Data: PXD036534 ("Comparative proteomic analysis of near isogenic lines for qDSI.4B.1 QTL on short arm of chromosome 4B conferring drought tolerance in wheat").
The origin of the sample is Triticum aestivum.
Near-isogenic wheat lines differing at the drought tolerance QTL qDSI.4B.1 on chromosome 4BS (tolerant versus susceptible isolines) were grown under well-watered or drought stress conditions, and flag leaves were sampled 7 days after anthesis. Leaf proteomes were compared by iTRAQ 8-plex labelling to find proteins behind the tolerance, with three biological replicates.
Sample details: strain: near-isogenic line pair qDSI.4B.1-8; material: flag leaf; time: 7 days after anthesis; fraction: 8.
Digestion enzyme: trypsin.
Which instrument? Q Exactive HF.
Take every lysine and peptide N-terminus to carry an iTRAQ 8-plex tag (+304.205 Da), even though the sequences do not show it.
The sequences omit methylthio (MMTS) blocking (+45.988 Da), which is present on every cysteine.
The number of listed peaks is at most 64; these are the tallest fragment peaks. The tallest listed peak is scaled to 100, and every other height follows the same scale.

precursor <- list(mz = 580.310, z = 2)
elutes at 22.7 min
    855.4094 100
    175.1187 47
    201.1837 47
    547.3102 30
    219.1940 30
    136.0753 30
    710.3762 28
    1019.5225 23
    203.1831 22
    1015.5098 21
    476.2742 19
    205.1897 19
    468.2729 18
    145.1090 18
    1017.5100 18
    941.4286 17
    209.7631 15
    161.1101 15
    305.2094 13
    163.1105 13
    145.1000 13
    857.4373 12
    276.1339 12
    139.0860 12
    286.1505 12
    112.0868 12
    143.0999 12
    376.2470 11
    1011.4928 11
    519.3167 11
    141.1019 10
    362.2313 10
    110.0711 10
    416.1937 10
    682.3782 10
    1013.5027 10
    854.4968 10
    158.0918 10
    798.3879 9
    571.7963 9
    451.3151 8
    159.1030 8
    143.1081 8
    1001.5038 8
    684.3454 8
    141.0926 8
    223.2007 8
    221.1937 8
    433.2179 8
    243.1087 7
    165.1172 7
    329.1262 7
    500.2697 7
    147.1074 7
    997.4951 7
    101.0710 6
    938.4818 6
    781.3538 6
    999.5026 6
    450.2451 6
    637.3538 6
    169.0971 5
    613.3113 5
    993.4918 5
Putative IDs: {"GNAYFQR": "99%"}
Mods: only the fixed ones; Calculated monoisotopic mass: 1158.6089 Da; Share of listed intensity explained: 33%; Backbone bonds with an ion: 6 of 6; Residues the ladder does not order: none
Identified fragments: 175.1187: y_1, 450.2451: y_3, 613.3113: y_4, 684.3454: y_5, 798.3879: y_6, 362.2313: b_1, 476.2742: b_2, 547.3102: b_3, 710.3762: b_4, 857.4373: b_5, 158.0918: y_1-NH3, 286.1505: y_2-NH3, 433.2179: y_3-NH3, 781.3538: y_6-NH3, 519.3167: a_3, 682.3782: a_4, 571.7963: parent-NH3²⁺, 101.0710: Q immonium, 112.0868: R-NH3 immonium, 136.0753: Y immonium, 305.2094: intact tag